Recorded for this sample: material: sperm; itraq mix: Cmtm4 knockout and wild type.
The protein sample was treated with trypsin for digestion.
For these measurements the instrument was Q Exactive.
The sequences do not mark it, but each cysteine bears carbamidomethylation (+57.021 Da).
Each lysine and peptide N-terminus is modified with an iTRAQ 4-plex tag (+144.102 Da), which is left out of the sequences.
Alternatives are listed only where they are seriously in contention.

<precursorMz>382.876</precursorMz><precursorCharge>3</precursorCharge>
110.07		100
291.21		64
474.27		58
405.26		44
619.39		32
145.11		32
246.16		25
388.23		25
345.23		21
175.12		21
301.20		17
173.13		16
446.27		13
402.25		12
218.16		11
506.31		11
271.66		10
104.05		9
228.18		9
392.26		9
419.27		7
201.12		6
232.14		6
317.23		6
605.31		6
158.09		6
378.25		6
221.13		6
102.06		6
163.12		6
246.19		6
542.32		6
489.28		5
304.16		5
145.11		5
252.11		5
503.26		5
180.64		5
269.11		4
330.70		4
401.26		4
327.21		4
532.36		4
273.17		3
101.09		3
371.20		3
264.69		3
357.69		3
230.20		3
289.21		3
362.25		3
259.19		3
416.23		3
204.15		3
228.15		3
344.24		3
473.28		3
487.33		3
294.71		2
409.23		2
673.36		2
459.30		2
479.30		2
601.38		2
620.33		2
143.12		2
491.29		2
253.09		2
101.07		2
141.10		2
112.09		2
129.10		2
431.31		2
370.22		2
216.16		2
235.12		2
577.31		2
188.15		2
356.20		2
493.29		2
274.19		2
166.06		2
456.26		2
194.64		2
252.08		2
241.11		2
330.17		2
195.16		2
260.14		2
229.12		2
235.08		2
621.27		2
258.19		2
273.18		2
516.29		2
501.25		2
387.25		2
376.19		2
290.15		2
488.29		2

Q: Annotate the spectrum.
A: 291.21 (y1) | 405.26 (y2) | 542.32 (y3) | 271.66 (y3^2) | 673.36 (y4) | 246.16 (b1) | 345.23 (b2) | 474.27 (b3) | 605.31 (b4) | 274.19 (y1-17) | 387.25 (y2-18) | 388.23 (y2-17) | 327.21 (b2-18) | 456.26 (b3-18) | 218.16 (a1) | 317.23 (a2) | 446.27 (a3) | 577.31 (a4) | 201.12 (internal-VE-28) | 229.12 (internal-VE) | 241.11 (internal-MH-28) | 252.11 (internal-HN) | 269.11 (internal-MH) | 102.06 (imm E) | 104.05 (imm M) | 110.07 (imm H) | 145.11 (cleaved tag)

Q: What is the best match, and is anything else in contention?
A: TVEMHNK - 0.99